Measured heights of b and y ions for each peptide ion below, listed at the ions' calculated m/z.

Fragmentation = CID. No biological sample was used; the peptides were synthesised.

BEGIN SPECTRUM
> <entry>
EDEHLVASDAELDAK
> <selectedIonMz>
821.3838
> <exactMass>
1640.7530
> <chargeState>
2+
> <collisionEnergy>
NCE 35
"Mass","rel_int","assignment"
"245.077","1","b2"
"333.177","4","y3"
"374.119","1","b3"
"381.187","2","y7 2+"
"397.688","1","b7 2+"
"441.204","2","b8 2+"
"446.261","11","y4"
"460.222","1","y9 2+"
"498.717","4","b9 2+"
"509.756","1","y10 2+"
"511.178","12","b4"
"534.236","2","b10 2+"
"566.298","1","y11 2+"
"575.304","9","y5"
"598.757","1","b11 2+"
"624.262","51","b5"
"634.828","19","y12 2+"
"646.341","29","y6"
"655.299","1","b12 2+"
"699.349","39","y13 2+"
"723.331","52","b6"
"756.862","21","y14 2+"
"761.368","15","y7"
"794.368","21","b7"
"848.400","37","y8"
"881.400","5","b8"
"919.437","100","y9"
"996.427","12","b9"
"1018.505","95","y10"
"1067.464","4","b10"
"1131.589","31","y11"
"1196.507","8","b11"
"1268.648","3","y12"
"1309.591","6","b12"
"1397.691","1","y13"
"1424.618","22","b13"
"1495.655","7","b14"
"1512.718","1","y14"
END SPECTRUM

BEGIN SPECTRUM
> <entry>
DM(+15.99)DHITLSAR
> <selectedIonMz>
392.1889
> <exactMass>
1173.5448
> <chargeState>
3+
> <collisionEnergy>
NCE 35
"Mass","rel_int","assignment"
"167.098","6","y3 2+"
"175.119","3","y1"
"223.640","18","y4 2+"
"246.156","21","y2"
"258.081","4","b4 2+"
"263.070","11","b2"
"274.164","8","y5 2+"
"314.623","26","b5 2+"
"330.706","16","y6 2+"
"333.188","100","y3"
"365.147","72","b6 2+"
"378.097","7","b3"
"399.235","12","y7 2+"
"421.689","12","b7 2+"
"446.272","53","y4"
"456.749","71","y8 2+"
"515.155","29","b4"
"530.266","25","y9 2+"
"547.320","40","y5"
"628.240","11","b5"
"660.404","2","y6"
"729.287","12","b6"
"842.371","1","b7"
END SPECTRUM

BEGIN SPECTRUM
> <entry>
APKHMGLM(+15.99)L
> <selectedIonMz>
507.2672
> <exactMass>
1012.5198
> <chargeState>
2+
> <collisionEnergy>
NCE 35
"Mass","rel_int","assignment"
"169.097","5","b2"
"217.629","1","b4 2+"
"279.137","27","y2"
"283.149","1","b5 2+"
"297.192","7","b3"
"311.660","1","b6 2+"
"359.175","1","y6 2+"
"368.202","8","b7 2+"
"392.221","7","y3"
"434.251","5","b4"
"441.720","100","b8 2+"
"449.243","12","y4"
"471.749","64","y8 2+"
"565.292","22","b5"
"580.283","14","y5"
"622.313","5","b6"
"717.342","29","y6"
"735.397","32","b7"
"845.437","15","y7"
"882.432","2","b8"
"942.490","2","y8"
END SPECTRUM

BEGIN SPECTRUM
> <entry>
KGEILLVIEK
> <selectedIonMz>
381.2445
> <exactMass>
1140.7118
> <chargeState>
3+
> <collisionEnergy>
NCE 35
"Mass","rel_int","assignment"
"147.113","34","y1"
"158.087","3","b3 2+"
"186.124","3","b2"
"195.123","13","y3 2+"
"214.629","3","b4 2+"
"244.658","65","y4 2+"
"271.171","40","b5 2+"
"276.155","11","y2"
"301.200","63","y5 2+"
"315.166","4","b3"
"327.713","64","b6 2+"
"357.742","15","y6 2+"
"389.239","77","y3"
"414.284","3","y7 2+"
"428.250","59","b4"
"433.789","9","b8 2+"
"478.805","6","y8 2+"
"488.308","100","y4"
"498.310","9","b9 2+"
"507.316","5","y9 2+"
"541.334","95","b5"
"601.392","62","y5"
"654.419","69","b6"
"714.476","1","y6"
"753.487","9","b7"
"866.571","1","b8"
END SPECTRUM

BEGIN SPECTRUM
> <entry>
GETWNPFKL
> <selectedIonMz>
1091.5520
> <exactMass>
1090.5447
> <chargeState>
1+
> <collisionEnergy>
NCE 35
"Mass","rel_int","assignment"
"407.265","6","y3"
"474.198","1","b4"
"504.318","100","y4"
"588.241","3","b5"
"618.361","23","y5"
"685.294","4","b6"
"804.440","17","y6"
"832.362","28","b7"
"905.488","52","y7"
"960.457","22","b8"
"1034.531","3","y8"
END SPECTRUM

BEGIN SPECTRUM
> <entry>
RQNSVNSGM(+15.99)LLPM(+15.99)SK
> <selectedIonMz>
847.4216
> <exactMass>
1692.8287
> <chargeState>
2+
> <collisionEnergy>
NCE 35
"Mass","rel_int","assignment"
"285.167","1","b2"
"381.180","1","y3"
"393.696","1","b7 2+"
"399.210","1","b3"
"426.222","1","y7 2+"
"478.233","45","y4"
"486.242","1","b4"
"495.725","1","b9 2+"
"498.249","1","y9 2+"
"552.267","1","b10 2+"
"555.270","1","y10 2+"
"585.310","3","b5"
"591.317","6","y5"
"608.809","1","b11 2+"
"657.335","1","b12 2+"
"699.353","5","b6"
"704.401","3","y6"
"705.342","1","y13 2+"
"730.853","1","b13 2+"
"769.371","1","y14 2+"
"774.369","8","b14 2+"
"786.385","4","b7"
"843.407","1","b8"
"908.458","1","y8"
"990.442","5","b9"
"995.490","3","y9"
"1103.526","10","b10"
"1109.533","2","y10"
"1208.601","1","y11"
"1216.610","100","b11"
"1295.633","1","y12"
"1313.663","1","b12"
"1409.676","1","y13"
"1460.698","3","b13"
"1537.735","1","y14"
"1547.730","1","b14"
END SPECTRUM